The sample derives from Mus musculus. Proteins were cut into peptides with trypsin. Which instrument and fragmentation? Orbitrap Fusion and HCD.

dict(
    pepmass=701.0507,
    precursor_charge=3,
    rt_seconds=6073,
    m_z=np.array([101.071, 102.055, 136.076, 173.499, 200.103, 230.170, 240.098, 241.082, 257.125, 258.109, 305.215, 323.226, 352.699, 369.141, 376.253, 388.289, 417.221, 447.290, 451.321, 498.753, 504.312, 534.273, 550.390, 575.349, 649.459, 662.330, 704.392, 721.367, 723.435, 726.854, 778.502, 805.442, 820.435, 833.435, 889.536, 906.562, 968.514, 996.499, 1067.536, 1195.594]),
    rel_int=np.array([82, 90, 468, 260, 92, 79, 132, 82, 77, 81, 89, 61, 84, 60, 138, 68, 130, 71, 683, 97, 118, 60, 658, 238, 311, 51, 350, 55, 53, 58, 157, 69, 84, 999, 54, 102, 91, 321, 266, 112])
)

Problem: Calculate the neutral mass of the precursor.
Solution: 2100.130 Da, i.e. (m/z − 1.00728) × 3.

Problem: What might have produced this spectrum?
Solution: [TMTpro]-AAGAEEYAQQEVVK[TMTpro] (99%)

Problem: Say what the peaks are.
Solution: 101.071: Imm-Q, 102.055: Imm-E, 136.076: Imm-Y, 200.103: int(AQ), 240.098: int(QE-H2O), 257.125: int(QQ), 258.109: int(QE), 305.215: intact tag, 376.253: b1, 447.290: b2, 451.321: y1, 504.312: b3, 550.390: y2, 575.349: b4, 649.459: y3, 704.392: b5, 778.502: y4, 805.442: a6, 833.435: b6, 889.536: y5-NH3, 906.562: y5, 996.499: b7, 1067.536: b8, 1195.594: b9

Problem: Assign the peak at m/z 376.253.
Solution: For m/z 376.253, the assignment is b1: the first residue (A), charge 1+.

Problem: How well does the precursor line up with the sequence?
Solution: The theoretical value, m/z 701.0522, yields a relative error of -2.2 ppm.